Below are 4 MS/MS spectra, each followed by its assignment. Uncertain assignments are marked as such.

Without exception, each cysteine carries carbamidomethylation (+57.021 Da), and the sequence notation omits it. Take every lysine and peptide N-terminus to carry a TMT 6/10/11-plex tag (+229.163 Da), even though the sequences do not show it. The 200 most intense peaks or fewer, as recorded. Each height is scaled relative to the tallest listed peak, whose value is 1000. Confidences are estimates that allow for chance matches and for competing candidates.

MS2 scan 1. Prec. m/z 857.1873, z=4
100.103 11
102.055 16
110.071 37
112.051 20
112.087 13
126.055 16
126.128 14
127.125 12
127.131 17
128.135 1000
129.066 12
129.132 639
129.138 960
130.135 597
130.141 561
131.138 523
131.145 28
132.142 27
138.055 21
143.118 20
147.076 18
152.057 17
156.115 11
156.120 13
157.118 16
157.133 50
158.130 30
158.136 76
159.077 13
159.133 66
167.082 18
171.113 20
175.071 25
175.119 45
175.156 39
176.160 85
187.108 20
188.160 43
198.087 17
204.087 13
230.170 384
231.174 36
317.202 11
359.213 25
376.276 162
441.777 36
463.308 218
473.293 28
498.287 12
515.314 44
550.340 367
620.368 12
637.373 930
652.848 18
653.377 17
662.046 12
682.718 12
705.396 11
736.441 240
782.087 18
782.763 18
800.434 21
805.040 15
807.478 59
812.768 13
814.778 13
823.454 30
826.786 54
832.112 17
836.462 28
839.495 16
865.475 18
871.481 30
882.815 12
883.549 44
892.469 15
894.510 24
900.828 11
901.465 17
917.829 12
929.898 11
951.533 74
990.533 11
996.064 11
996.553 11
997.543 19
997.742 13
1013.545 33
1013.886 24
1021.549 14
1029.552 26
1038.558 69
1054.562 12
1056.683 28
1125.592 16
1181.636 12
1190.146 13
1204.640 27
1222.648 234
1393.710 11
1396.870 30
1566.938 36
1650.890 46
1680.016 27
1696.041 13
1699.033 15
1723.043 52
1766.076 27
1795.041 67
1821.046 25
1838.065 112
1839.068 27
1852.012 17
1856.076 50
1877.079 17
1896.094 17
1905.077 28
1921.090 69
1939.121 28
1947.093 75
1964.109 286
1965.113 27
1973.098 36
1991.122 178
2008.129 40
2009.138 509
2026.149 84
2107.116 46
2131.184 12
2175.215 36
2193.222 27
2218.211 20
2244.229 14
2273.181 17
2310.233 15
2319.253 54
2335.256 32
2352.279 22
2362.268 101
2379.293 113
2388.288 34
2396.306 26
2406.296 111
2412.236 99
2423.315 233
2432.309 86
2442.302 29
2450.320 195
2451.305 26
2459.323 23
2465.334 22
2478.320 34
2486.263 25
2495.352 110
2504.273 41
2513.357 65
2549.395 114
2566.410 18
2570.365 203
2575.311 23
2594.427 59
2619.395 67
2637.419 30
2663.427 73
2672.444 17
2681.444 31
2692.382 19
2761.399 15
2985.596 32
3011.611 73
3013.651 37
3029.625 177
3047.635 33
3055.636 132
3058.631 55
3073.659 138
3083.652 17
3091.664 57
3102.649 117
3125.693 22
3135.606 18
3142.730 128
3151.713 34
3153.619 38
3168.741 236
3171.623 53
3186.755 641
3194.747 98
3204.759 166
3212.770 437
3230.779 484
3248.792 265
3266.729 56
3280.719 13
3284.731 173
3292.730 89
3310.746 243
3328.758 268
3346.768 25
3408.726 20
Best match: ERPVQSLKTS(ph)RDTS(ph)PSSGSAVSSSK (0.35) / ERPVQSLKTSRDT(ph)S(ph)PSSGSAVSSSK (0.20) / ERPVQSLKT(ph)SRDTS(ph)PSSGSAVSSSK (0.15) / ERPVQSLKTSRDTS(ph)PS(ph)SGSAVSSSK (0.10) / something else (0.20)
Ions assigned (first sequence): 102.055 immonium E; 112.087 immonium R-NH3; 126.128 reporter ion; 127.125 reporter ion; 127.131 reporter ion; 128.135 reporter ion; 129.132 reporter ion; 129.138 reporter ion; 130.135 reporter ion; 130.141 reporter ion; 131.138 reporter ion; 131.145 reporter ion; 132.142 reporter ion M+1; 230.170 intact tag; 231.174 intact tag M+1; 359.213 b1; 376.276 y1; 463.308 y2; 498.287 b2-NH3; 515.314 b2; 550.340 y3; 637.373 y4; 736.441 y5; 807.478 y6; 839.495 b5; 894.510 y7; 951.533 y8; 1038.558 y9; 1125.592 y10; 1204.640 y11-H2O; 1222.648 y11; 1396.870 b8; 1566.938 b10-H3PO4; 1723.043 b11-H3PO4; 1838.065 b12-H3PO4; 1839.068 b12-H3PO4 M+1; 1939.121 b13-H3PO4

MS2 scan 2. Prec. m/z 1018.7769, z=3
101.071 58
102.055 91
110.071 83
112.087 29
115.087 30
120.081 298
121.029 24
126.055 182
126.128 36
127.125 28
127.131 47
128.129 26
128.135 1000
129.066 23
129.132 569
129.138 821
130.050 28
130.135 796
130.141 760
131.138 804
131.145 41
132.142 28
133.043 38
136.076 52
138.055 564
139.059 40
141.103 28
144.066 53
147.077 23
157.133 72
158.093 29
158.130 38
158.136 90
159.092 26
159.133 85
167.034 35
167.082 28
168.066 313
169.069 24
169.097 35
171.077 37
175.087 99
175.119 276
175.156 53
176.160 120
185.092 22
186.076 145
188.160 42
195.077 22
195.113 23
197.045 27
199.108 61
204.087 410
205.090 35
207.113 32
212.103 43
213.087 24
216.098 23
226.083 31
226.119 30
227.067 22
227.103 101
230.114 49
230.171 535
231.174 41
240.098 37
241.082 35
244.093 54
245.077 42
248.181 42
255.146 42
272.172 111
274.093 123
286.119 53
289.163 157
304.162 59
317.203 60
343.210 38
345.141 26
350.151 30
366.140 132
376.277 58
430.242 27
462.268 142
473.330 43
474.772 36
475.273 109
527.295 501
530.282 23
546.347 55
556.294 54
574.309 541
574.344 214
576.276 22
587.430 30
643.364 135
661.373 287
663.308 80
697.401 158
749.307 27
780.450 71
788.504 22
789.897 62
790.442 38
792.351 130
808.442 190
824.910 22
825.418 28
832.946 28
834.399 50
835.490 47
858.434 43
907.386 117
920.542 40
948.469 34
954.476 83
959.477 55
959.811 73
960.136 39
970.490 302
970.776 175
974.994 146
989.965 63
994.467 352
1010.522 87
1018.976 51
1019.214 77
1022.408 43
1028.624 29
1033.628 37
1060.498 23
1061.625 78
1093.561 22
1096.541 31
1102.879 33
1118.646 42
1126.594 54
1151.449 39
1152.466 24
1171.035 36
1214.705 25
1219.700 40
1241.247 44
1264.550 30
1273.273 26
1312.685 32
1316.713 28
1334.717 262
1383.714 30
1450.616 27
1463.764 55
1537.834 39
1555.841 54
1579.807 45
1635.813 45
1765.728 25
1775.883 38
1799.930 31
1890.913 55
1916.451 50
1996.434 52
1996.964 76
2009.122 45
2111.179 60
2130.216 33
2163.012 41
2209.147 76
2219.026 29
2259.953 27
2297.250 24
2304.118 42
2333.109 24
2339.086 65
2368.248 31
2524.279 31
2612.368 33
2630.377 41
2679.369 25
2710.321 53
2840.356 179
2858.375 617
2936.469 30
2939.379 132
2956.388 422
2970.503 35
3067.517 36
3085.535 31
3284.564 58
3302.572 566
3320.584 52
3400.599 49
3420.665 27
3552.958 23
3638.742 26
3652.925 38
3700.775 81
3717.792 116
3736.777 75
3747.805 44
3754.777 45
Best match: KSNCLGTDEDSQDS(ph)S(ph)DGIPSAPR (0.35) / KSNCLGTDEDS(ph)QDS(ph)SDGIPSAPR (0.30) / KSNCLGTDEDS(ph)QDSS(ph)DGIPSAPR (0.25)
Species: Homo sapiens
Ions assigned (first sequence): 101.071 immonium Q; 102.055 immonium E; 112.087 immonium R-NH3; 126.128 reporter ion; 127.125 reporter ion; 127.131 reporter ion; 128.129 reporter ion; 128.135 reporter ion; 129.132 reporter ion; 129.138 reporter ion; 130.135 reporter ion; 130.141 reporter ion; 131.138 reporter ion; 131.145 reporter ion; 132.142 reporter ion M+1; 133.043 immonium C(cam); 158.093 y1-NH3; 175.119 y1; 207.113 y4-NH3²⁺; 230.171 intact tag; 231.174 intact tag M+1; 255.146 y2-NH3; 272.172 y2; 343.210 y3; 430.242 y4; 474.772 b4²⁺; 527.295 y5; 587.430 b1; 697.401 y7; 788.504 b3; 789.897 b10²⁺; 1033.628 a5; 1061.625 b5; 1118.646 b6; 1219.700 b7; 1316.713 b8-H2O; 1334.717 b8; 1463.764 b9; 1775.883 b12-H2O; 2259.953 b16-H3PO4

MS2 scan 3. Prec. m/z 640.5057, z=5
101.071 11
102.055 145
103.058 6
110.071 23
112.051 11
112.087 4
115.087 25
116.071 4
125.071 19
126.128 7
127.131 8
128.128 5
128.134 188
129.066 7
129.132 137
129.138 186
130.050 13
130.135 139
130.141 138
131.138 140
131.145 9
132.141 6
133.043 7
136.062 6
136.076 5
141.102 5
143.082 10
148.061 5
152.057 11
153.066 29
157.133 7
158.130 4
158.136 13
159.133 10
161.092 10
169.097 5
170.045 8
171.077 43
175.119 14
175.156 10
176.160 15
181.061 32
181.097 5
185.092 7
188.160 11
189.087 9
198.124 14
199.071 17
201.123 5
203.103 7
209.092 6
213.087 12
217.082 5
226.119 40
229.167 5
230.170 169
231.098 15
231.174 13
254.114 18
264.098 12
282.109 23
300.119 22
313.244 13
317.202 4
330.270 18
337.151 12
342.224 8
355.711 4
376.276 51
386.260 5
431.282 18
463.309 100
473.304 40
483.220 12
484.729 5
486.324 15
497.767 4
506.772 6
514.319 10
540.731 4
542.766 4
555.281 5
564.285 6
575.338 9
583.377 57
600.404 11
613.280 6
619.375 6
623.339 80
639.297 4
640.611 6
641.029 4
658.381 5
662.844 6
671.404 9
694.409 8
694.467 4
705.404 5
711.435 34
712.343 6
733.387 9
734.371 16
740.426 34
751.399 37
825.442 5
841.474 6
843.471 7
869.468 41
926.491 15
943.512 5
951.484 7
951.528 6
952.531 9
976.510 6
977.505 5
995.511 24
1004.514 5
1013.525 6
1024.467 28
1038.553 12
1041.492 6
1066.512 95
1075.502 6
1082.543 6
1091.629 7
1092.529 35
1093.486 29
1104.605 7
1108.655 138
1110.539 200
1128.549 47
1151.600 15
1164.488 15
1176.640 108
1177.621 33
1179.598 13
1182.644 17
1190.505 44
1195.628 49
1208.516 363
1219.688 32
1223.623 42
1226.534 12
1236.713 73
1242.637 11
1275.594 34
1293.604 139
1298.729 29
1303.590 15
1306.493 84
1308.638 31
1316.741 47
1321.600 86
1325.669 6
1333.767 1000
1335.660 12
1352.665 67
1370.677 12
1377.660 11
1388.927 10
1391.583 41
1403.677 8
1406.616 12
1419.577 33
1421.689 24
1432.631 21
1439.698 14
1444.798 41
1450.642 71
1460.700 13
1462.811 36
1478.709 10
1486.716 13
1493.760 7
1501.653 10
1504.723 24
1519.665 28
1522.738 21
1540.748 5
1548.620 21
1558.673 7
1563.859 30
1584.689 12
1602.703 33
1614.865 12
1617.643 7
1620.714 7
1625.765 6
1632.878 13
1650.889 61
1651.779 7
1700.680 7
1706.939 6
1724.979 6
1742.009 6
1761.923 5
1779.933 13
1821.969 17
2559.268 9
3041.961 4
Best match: SRPTS(ph)EGS(ph)DIESTEPQKQCSK (0.60) / SRPT(ph)SEGS(ph)DIESTEPQKQCSK (0.30)
Species: Homo sapiens
Ions assigned (first sequence): 101.071 immonium Q; 102.055 immonium E; 103.058 immonium E M+1; 112.087 immonium R-NH3; 126.128 reporter ion; 127.131 reporter ion; 128.128 reporter ion; 128.134 reporter ion; 129.132 reporter ion; 129.138 reporter ion; 130.135 reporter ion; 130.141 reporter ion; 131.138 reporter ion; 131.145 reporter ion; 132.141 reporter ion M+1; 133.043 immonium C(cam); 161.092 internal-ST-CO; 171.077 internal-ST-H2O; 189.087 internal-ST; 198.124 internal-PQ-CO; 199.071 internal-ES-H2O; 203.103 internal-TE-CO; 213.087 internal-TE-H2O; 217.082 internal-ES; 226.119 internal-PQ; 230.170 intact tag; 231.098 internal-TE; 231.174 intact tag M+1; 317.202 b1; 376.276 y1; 463.309 y2; 473.304 b2; 486.324 internal-QK; 583.377 internal-PQK; 623.339 y3; 658.381 y7-H2O²⁺; 671.404 b4; 711.435 internal-PQKQ; 733.387 y4-H2O; 734.371 y4-NH3; 740.426 b5-H3PO4; 751.399 y4; 869.468 b6-H3PO4; 926.491 b7-H3PO4; 995.511 y13-H2O²⁺; 1024.467 b7; 1091.629 y5-NH3; 1093.486 b8-H3PO4; 1108.655 y5; 1208.516 b9-H3PO4; 1219.688 y6-NH3; 1236.713 y6; 1306.493 b9; 1316.741 y7-NH3; 1321.600 b10-H3PO4; 1333.767 y7; 1391.583 a10; 1419.577 b10; 1444.798 y8-H2O; 1450.642 b11-H3PO4; 1462.811 y8; 1548.620 b11; 1563.859 y9; 1617.643 b12-H2O; 1632.878 y10-H2O; 1650.889 y10; 1761.923 y11-H2O; 1779.933 y11

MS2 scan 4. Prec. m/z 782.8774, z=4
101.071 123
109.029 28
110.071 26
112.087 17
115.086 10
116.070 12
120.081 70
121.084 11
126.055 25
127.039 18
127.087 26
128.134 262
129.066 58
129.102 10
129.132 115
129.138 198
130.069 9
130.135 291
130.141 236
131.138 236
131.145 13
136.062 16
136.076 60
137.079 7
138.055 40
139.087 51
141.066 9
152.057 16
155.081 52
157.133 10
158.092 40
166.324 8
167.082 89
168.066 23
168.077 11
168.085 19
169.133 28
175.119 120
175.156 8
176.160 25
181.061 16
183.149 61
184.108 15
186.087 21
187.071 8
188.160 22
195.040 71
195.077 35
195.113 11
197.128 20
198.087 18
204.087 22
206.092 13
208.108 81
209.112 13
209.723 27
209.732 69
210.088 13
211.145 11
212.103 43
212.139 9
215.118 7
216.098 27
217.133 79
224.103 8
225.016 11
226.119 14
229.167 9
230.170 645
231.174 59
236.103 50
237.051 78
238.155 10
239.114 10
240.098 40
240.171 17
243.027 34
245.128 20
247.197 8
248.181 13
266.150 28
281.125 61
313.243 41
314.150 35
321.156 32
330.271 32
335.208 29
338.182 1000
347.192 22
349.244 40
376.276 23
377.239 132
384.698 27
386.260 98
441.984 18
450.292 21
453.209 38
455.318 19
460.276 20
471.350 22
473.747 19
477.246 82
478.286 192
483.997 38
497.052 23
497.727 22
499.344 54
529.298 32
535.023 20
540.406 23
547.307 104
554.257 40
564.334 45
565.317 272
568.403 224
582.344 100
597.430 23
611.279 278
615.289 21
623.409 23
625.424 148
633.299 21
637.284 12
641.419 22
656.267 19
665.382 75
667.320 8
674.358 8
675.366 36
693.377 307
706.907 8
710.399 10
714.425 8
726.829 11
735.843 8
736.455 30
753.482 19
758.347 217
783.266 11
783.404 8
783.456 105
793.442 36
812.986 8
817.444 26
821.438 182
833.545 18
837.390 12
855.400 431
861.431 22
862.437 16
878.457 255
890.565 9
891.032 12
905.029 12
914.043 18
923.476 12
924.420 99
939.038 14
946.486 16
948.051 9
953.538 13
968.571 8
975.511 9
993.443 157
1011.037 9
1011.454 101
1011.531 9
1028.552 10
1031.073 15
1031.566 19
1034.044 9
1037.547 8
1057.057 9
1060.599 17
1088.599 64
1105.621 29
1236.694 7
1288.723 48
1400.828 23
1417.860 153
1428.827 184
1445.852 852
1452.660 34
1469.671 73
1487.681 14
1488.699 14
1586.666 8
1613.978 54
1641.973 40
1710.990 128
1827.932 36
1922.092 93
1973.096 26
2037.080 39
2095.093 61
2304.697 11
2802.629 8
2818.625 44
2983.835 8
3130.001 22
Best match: FTSQQGPIKPVS(ph)PNSS(ph)PFGTDYR (0.95)
Formula: C128[13C]8H210N32[15N]2O46P2; Species: Homo sapiens; Stretches of unproven order: P10-V11, S12-S16
Ions assigned: 101.071 immonium Q; 112.087 immonium R-NH3; 120.081 immonium F; 121.084 immonium F M+1; 127.087 internal-GP-CO; 128.134 reporter ion; 129.132 reporter ion; 129.138 reporter ion; 130.135 reporter ion; 130.141 reporter ion; 131.138 reporter ion; 131.145 reporter ion; 136.076 immonium Y; 137.079 immonium Y M+1; 155.081 internal-GP; 158.092 y1-NH3; 169.133 internal-PV-CO; 175.119 y1; 183.149 internal-PI-CO; 184.108 internal-PN-CO; 186.087 internal-QG; 197.128 internal-PV; 198.087 internal-SQ-H2O; 211.145 internal-PI; 212.103 internal-PN; 216.098 internal-SQ; 217.133 internal-PF-CO; 230.170 intact tag; 231.174 intact tag M+1; 245.128 internal-PF; 321.156 y2-NH3; 338.182 y2; 349.244 a1; 377.239 b1; 450.292 a2; 453.209 y3; 455.318 internal-KP; 460.276 b2-H2O; 471.350 internal-IK; 478.286 b2; 547.307 b3-H2O; 554.257 y4; 565.317 b3; 568.403 internal-PIK; 611.279 y5; 625.424 internal-GPIK; 665.382 a4; 675.366 b4-H2O; 693.377 b4; 714.425 b9-H2O²⁺; 758.347 y6; 793.442 a5; 821.438 b5; 837.390 y7-H2O; 855.400 y7; 861.431 b6-NH3; 862.437 b6-NH3 M+1; 878.457 b6; 924.420 y8-H3PO4; 975.511 b7; 1011.454 y9-H3PO4; 1060.599 a8; 1088.599 b8; 1417.860 a9; 1428.827 b9-NH3; 1445.852 b9; 1613.978 a11; 1641.973 b11; 1710.990 b12-H3PO4; 1922.092 b14-H3PO4

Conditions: The biological source of the sample is Homo sapiens. The sample was digested using trypsin. Spectra from Q Exactive HF-X. Note that fragments of known charge are reported as if singly charged.